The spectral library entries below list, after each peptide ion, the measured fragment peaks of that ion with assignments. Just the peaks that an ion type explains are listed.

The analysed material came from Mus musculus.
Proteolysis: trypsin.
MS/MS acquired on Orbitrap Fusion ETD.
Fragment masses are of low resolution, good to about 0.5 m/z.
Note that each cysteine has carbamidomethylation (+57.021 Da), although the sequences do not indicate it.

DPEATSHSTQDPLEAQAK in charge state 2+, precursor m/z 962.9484
(756.4, 663) y_7,
(757.3, 368) y_7+i,
(792.6, 103) y_15^2,
(825.2, 88) b_8,
(871.5, 81) y_8,
(905.6, 999) y_17^2,
(954.0, 98) precursor-18^2,
(1054.4, 157) b_10,
(1055.4, 115) b_10+i,
(1169.4, 464) b_11,
(1170.4, 280) b_11+i,
(1187.5, 122) y_11,
(1324.7, 105) y_12
Confidence in the match: 99%